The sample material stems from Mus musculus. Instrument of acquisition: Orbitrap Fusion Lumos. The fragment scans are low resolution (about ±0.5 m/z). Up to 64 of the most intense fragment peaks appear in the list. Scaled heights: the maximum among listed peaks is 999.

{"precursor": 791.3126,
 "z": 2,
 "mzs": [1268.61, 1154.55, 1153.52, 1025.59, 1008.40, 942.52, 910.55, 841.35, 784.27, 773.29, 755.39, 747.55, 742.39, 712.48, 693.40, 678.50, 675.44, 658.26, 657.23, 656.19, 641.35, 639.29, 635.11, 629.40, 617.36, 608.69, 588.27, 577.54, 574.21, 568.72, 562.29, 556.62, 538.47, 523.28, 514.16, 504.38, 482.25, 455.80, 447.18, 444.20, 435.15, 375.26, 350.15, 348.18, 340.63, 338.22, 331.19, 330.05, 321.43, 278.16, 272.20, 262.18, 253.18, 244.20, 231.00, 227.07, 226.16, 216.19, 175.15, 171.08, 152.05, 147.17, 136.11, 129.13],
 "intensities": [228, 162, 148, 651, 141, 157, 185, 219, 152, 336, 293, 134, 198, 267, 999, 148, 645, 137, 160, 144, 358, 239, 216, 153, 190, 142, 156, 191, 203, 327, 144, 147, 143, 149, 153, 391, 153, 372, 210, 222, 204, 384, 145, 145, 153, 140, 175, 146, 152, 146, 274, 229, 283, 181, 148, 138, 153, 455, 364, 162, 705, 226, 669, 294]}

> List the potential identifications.
SQDQDS(+79.97)EAHELSR
Probability: 0.99

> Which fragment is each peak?
1025.59: y9-H3PO4
216.19: b2
504.38: y4
375.26: y3
455.80: y8-H3PO4²⁺
175.15: y1
641.35: y5
712.48: y6
262.18: y2
1268.61: y11-H3PO4
841.35: y7
574.21: b5
742.39: parent-H3PO4²⁺
577.54: y10-H3PO4²⁺
910.55: y8-H3PO4
244.20: y2-H2O
331.19: b3
1153.52: y10-H3PO4
562.29: y9²⁺
1008.40: y8